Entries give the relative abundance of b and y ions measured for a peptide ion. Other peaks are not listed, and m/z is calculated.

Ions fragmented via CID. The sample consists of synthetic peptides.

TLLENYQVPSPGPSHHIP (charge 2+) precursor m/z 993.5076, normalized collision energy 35
328.223	1 b(3)
366.214	1 y(3)
457.266	2 b(4)
464.735	1 y(9)++
503.272	1 y(4)
513.262	1 y(10)++
571.309	2 b(5)
590.305	1 y(5)
626.825	1 y(12)++
687.357	2 y(6)
708.357	3 y(13)++
734.372	5 b(6)
744.379	2 y(7)
810.904	1 b(15)++
829.900	6 y(15)++
841.432	29 y(8)
862.430	6 b(7)
928.464	13 y(9)
942.984	1 y(17)++
961.499	25 b(8)
1025.516	100 y(10)
1058.552	1 b(9)
1124.585	20 y(11)
1145.584	7 b(10)
1242.636	1 b(11)
1252.643	4 y(12)
1299.658	1 b(12)
1396.711	1 b(13)
1415.707	7 y(13)
1483.743	1 b(14)
1529.750	4 y(14)
1620.802	2 b(15)
1658.792	1 y(15)
1757.861	1 b(16)
1771.876	1 y(16)

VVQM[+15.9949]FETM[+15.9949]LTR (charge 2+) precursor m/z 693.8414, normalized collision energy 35
199.144	2 b(2)
276.167	15 y(2)
319.171	1 y(5)++
327.203	8 b(3)
389.251	15 y(3)
457.226	3 y(7)++
474.238	10 b(4)
530.744	1 y(8)++
536.286	13 y(4)
594.773	100 y(9)++
621.307	12 b(5)
637.334	29 y(5)
644.307	16 y(10)++
750.349	9 b(6)
766.376	30 y(6)
851.397	3 b(7)
913.445	33 y(7)
998.432	9 b(8)
1060.480	33 y(8)
1111.516	10 b(9)
1188.539	13 y(9)
1212.564	10 b(10)
1287.607	1 y(10)

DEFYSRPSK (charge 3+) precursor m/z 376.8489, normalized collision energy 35
147.113	1 y(1)
166.102	1 y(3)++
234.145	1 y(2)
244.153	1 y(4)++
245.077	22 b(2)
287.669	5 y(5)++
331.198	5 y(3)
369.201	23 y(6)++
392.145	2 b(3)
399.674	2 b(6)++
442.735	100 y(7)++
448.201	5 b(7)++
487.299	1 y(4)
507.256	3 y(8)++
555.209	1 b(4)
574.331	1 y(5)
642.241	1 b(5)
737.394	1 y(6)
798.342	1 b(6)